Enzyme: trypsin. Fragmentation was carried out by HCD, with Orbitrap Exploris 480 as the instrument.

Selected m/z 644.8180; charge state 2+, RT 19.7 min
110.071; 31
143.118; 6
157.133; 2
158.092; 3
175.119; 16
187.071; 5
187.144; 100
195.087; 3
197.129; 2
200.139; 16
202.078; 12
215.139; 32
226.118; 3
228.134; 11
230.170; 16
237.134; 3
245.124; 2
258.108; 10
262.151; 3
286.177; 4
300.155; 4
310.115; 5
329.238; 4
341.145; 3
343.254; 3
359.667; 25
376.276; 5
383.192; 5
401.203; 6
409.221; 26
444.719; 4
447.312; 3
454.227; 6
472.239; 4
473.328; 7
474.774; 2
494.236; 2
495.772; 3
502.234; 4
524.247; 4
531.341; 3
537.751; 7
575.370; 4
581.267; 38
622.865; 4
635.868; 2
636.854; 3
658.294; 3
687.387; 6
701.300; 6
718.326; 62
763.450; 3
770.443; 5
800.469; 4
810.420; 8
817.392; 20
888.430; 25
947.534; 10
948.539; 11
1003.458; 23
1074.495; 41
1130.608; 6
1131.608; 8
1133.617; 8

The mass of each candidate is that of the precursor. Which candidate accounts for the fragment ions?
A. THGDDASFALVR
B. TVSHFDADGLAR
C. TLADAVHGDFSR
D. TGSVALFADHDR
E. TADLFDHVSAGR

C, i.e. TLADAVHGDFSR. Matches (b and y ions) = 2 for A, 1 for B, 18 for C, 1 for D and 4 for E.

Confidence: confident
Matched peaks: 175.119 is y1+; 262.151 is y2+; 409.221 is y3+; 524.247 is y4+; 581.267 is y5+; 718.326 is y6+; 359.667 is y6++; 817.392 is y7+; 888.430 is y8+; 444.719 is y8++; 1003.458 is y9+; 502.234 is y9++; 1074.495 is y10+; 537.751 is y10++; 215.139 is b2+; 286.177 is b3+; 401.203 is b4+; 472.239 is b5+; 158.092 is y1-NH3+; 245.124 is y2-NH3+; 701.300 is y6-NH3+; 197.129 is b2-H2O+; 454.227 is b5-H2O+; 187.144 is a2+; 187.071 is int(AD); 195.087 is int(HG); 237.134 is int(VH); 258.108 is int(ADA); 300.155 is int(LAD); 310.115 is int(HGD); 110.071 is Imm-H